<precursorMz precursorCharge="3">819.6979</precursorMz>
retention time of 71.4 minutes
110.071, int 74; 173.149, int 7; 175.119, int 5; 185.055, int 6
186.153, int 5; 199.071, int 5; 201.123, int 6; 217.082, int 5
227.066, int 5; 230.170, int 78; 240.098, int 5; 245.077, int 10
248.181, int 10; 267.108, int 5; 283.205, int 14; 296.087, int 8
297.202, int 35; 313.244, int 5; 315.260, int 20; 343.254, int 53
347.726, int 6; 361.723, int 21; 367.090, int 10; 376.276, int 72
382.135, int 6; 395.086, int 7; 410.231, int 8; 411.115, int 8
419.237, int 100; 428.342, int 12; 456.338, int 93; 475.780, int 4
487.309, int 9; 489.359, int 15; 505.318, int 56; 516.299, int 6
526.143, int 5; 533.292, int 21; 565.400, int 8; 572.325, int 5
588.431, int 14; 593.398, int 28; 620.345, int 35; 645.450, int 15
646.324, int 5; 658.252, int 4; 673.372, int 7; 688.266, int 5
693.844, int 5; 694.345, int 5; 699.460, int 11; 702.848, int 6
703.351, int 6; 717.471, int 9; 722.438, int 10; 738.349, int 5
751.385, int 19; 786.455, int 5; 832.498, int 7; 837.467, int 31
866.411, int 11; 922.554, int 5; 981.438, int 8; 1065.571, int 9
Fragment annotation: 376.276 = y1 +K(+229.16), 505.318 = y2 +E, 620.345 = y3 +D, 751.385 = y4 +M, 866.411 = y5 +D, 981.438 = y6 +D, 343.254 = b1 +(+229.16)-L, 456.338 = b2 +L, 593.398 = b3 +H, 297.202 = b3++, 722.438 = b4 +E, 361.723 = b4++, 837.467 = b5 +D, 419.237 = b5++, 475.780 = b6++ +L, 1065.571 = b7 +D, 533.292 = b7++, 487.309 = y2-H2O, 410.231 = b5-H2O++, 315.260 = a1, 428.342 = a2, 565.400 = a3, 217.082 = internal ED-CO, 227.066 = internal ED-H2O, 245.077 = internal ED, 267.108 = internal HE, 382.135 = internal HED, 110.071 = H immonium, 230.170 = whole tag
Peptide call: (+229.16)-LLHEDLDES(+79.97)DDDMDEK(+229.16)
Match probability: 0.99
Mods: a TMT 6/10/11-plex tag on the N-terminus, phosphorylation on S9 and a TMT 6/10/11-plex tag on K16
Formula: C93[13C]8H160N21[15N]2O43PS
Share of listed intensity explained: 77%
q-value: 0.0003
From protein: Arf-GAP with SH3 domain, ANK repeat and PH domain-containing protein 2 (ASAP2, O43150)
Neutral mass: 2456.072 Da
Order not fixed by the main ion series: E8-D10

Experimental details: The biological source of the sample is Homo sapiens. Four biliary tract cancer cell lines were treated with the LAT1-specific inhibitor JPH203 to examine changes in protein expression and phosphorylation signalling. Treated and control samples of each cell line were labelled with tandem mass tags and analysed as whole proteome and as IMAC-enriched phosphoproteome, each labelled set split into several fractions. Sample conditions: strain: KKU-055; material: biliary tract cancer cells; extract: IMAC phosphopeptide enrichment. Protease: trypsin. Instrument = Q Exactive.